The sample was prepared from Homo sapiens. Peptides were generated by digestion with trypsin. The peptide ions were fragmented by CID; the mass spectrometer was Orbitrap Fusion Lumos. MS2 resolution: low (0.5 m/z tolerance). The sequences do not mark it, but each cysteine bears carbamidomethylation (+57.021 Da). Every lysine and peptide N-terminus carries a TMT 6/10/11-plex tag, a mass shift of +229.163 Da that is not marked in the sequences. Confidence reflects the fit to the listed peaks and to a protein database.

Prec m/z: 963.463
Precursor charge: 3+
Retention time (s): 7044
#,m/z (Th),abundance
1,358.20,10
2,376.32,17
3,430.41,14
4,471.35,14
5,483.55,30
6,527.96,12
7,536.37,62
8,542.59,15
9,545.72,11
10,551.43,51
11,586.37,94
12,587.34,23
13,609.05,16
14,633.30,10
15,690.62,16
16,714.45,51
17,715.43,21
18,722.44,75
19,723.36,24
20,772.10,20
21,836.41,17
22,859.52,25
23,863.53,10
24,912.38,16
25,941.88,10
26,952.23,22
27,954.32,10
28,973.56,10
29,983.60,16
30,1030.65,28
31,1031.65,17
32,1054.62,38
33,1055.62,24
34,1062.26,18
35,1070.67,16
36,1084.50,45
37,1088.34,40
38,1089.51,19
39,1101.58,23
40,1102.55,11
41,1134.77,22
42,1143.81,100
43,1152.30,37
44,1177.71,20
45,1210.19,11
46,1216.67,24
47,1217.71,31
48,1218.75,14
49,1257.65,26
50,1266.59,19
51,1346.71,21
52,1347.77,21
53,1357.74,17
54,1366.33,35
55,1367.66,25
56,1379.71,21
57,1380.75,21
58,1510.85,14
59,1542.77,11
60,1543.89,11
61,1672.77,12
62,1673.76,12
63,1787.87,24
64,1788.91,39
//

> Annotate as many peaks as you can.
586.37 → b3+
722.44 → y3+
536.37 → y2+
551.43 → y7++
714.45 → b4+
1088.34 → y16++
1054.62 → b8+
1152.30 → y17++
1217.71 → b9+
1030.65 → y6+
859.52 → y4+
723.36 → y3+ 13C
1216.67 → y8+
1787.87 → b13+
1055.62 → b8+ 13C
1101.58 → y7+
587.34 → b3+ 13C
1347.77 → b10+ 13C
1379.71 → y9+
1380.75 → y9+ 13C
1346.71 → b10+
715.43 → b4+ 13C
772.10 → y10++
376.32 → y1+
836.41 → y11++
1031.65 → y6+ 13C
609.05 → y8++
690.62 → y9++
983.60 → b7+
1218.75 → b9+ 13C
471.35 → b2+
430.41 → y4++
1672.77 → b12+
527.96 → b8++
1673.76 → b12+ 13C
1102.55 → y7+ 13C
1542.77 → y10+
1543.89 → y10+ 13C
973.56 → y5+
358.20 → b1+

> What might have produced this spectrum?
QLDQPTAAYEYYDAGNHWCK (0.99)